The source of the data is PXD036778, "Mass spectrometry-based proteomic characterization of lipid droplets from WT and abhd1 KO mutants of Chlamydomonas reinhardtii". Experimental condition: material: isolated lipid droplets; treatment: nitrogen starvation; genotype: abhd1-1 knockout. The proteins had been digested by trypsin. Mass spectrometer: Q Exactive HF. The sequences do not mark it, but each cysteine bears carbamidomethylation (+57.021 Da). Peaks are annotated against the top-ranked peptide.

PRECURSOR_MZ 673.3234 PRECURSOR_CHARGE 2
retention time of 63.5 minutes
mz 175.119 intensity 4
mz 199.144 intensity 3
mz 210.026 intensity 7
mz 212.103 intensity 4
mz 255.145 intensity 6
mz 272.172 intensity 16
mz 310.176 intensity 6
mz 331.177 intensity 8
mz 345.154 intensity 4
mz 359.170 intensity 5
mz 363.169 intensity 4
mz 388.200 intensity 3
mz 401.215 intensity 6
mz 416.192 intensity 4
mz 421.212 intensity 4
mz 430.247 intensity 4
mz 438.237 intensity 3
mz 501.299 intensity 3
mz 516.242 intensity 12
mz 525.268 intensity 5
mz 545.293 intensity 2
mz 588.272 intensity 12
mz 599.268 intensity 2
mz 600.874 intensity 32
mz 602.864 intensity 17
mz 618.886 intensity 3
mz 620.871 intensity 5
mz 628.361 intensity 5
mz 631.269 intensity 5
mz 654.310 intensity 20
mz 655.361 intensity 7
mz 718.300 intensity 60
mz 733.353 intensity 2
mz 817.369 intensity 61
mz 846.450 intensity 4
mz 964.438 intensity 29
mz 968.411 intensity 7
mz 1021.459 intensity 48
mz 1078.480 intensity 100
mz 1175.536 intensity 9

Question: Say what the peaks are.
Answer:
ion	m/z
y1	175.119
y2	272.172
y3	401.215
y4	516.242
y5	631.269
y6	718.300
y7	817.369
y8	964.438
y9	1021.459
y10	1078.480
y11	1175.536
y11²⁺	588.272
y2-NH3	255.145
internal GPG	212.103
internal PGGF	359.170

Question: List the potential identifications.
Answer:
#1 LGPGGFVSDDEPR (almost certain, 99%)

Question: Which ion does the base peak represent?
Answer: The ion y10 gives the peak at m/z 1078.480; it corresponds to the last 10 residues (GGFVSDDEPR), charge 1+.